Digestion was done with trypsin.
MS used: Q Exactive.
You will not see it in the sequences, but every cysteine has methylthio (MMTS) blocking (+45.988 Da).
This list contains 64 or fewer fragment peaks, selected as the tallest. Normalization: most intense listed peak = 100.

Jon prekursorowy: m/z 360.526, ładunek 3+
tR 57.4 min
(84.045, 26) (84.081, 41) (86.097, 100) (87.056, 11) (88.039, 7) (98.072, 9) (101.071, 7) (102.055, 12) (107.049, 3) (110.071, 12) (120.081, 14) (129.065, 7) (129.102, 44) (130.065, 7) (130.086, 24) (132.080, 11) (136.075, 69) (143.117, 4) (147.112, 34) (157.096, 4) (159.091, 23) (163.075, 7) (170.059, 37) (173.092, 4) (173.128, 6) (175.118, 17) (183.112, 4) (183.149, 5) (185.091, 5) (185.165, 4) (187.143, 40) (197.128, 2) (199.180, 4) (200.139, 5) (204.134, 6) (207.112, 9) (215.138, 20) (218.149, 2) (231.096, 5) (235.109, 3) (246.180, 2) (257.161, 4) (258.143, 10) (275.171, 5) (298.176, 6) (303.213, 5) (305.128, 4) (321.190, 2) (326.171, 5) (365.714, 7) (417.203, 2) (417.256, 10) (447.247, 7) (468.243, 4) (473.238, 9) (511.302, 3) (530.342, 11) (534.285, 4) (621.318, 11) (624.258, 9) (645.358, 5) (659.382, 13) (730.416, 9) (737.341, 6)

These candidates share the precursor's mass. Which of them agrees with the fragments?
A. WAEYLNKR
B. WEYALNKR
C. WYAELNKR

Candidate C, WYAELNKR. How many b and y ions does each candidate match? 5 for A, 5 for B and 8 for C.

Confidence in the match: firm
Fragment annotation: 175.118 (y1+); 303.213 (y2+); 417.256 (y3+); 530.342 (y4+); 659.382 (y5+); 730.416 (y6+); 365.714 (y6++); 447.247 (y7++); 257.161 (y4-NH3++); 321.190 (y5-H2O++); 84.045 (immonium E-H2O); 84.081 (immonium K-NH3); 86.097 (immonium L/I); 87.056 (immonium N); 102.055 (immonium E); 136.075 (immonium Y); 159.091 (immonium W)